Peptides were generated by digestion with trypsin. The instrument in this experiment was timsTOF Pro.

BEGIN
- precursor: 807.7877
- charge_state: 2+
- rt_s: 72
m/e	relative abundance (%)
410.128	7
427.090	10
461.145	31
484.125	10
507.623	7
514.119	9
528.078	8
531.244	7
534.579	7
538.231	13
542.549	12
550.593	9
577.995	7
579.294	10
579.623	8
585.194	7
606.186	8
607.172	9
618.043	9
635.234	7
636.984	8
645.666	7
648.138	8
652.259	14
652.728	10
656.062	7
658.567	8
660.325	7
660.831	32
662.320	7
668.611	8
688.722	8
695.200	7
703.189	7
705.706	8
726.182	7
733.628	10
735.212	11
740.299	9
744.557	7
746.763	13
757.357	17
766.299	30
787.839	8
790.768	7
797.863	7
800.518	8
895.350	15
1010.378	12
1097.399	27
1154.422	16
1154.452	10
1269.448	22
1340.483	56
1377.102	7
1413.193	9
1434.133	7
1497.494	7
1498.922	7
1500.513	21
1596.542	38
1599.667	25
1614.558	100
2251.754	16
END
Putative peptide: NC[+57.0215]ADGSDEGGDC[+57.0215]ETK
Confidence: secure
Mass error: +2.4 ppm | Intensity explained: 41% | Bond coverage: 9 of 14 | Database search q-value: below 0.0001 | Measured neutral mass: 1613.561 Da
Peak annotations:
- parent, 1614.558
- y13, 1340.483
- b4, 461.145
- y7, 766.299
- y10, 1097.399
- y12, 1269.448
- y14, 1500.513
- y11, 1154.422
- y8, 895.350
- y5, 652.259
- y9, 1010.378
- y12²⁺, 635.234
- b7-NH3, 703.189